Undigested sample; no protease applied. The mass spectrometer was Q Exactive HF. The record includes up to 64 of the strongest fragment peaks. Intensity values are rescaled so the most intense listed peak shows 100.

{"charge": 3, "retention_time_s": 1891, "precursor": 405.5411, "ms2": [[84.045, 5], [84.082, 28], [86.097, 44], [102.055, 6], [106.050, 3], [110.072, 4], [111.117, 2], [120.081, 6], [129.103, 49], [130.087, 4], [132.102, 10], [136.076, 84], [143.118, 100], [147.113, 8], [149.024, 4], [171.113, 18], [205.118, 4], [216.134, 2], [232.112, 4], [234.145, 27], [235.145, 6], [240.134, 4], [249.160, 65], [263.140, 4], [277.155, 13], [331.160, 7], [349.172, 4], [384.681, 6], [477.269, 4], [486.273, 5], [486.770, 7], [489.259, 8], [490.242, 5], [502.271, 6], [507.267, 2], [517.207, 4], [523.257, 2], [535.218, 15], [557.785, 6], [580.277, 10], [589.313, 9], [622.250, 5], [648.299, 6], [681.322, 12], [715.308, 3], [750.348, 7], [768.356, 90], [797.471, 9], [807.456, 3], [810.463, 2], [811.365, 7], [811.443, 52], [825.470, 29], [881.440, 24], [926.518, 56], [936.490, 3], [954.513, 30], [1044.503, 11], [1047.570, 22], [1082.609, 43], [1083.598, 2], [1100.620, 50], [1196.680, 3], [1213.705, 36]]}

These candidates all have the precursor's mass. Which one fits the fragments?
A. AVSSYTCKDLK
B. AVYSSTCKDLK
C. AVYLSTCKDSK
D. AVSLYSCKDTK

Candidate C. Matching the b and y ions to the spectrum gives 3 for A, 4 for B, 11 for C and 4 for D.

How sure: secure
Assignments: immonium K-NH3 (84.082) | immonium L/I (86.097) | y1-H2O (129.103) | y1-NH3 (130.087) | immonium Y (136.076) | a2 (143.118) | y1 (147.113) | b2 (171.113) | y2-H2O (216.134) | int. CK (232.112) | y2 (234.145) | int. VY-CO (235.145) | int. YL-CO (249.160) | int. VY (263.140) | int. YL (277.155) | y3-H2O (331.160) | y3 (349.172) | y7(2+) (384.681) | y4 (477.269) | y5 (580.277) | y6 (681.322) | y7-H2O (750.348) | y7 (768.356) | y8 (881.440) | y9 (1044.503)